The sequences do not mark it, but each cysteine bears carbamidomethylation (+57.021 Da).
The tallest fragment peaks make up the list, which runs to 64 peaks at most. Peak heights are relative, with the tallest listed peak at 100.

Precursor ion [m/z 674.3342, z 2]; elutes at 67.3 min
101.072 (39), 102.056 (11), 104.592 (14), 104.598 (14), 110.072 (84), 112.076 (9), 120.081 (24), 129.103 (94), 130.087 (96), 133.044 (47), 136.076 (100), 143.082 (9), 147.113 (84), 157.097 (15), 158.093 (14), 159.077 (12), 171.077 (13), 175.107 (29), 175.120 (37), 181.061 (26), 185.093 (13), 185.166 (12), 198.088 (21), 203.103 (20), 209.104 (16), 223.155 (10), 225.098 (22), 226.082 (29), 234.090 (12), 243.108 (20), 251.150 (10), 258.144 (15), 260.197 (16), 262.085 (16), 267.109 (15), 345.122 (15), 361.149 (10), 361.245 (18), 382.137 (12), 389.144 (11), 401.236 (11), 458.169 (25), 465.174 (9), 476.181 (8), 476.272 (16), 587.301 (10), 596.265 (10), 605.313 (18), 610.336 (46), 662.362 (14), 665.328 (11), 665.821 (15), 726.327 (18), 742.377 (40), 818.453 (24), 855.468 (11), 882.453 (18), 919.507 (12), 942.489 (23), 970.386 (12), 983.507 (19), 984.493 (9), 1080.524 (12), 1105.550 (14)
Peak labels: {"147.113": "y1 +K", "260.197": "y2 +L", "361.245": "y3 +T", "476.272": "y4 +D", "605.313": "y5 +E", "742.377": "y6 +H", "855.468": "y7 +L", "942.489": "y8 +S", "1105.550": "y9 +Y", "243.108": "b2 +QN", "129.103": "y1-H2O", "130.087": "y1-NH3", "587.301": "y5-H2O", "225.098": "b2-H2O", "226.082": "b2-NH3", "389.144": "b3-NH3", "476.181": "b4-NH3", "726.327": "b6-NH3", "970.386": "b8-NH3", "101.072": "a1", "665.328": "parent-H2O++", "665.821": "parent-NH3++", "223.155": "int LH-CO", "251.150": "int LH", "267.109": "int HE", "382.137": "int HED", "102.056": "E immonium", "110.072": "H immonium", "136.076": "Y immonium"}
Candidate: QNYSLHEDTLK
Confidence: very strong, 99%
Also possible: none in contention
Modified residues: none
Mass error: +5.3 ppm
Matched intensity: 58%
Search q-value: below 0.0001
Protein match: Type I secretion outer membrane protein, TolC family (L490_0946, A0ABR4RHT0)
Species: Bordetella bronchiseptica

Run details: The biological source of the sample is Bordetella bronchiseptica. Experimental condition: material: cells; medium: Stainer-Scholte medium. Proteins were cut into peptides with trypsin. Data were collected on Q Exactive.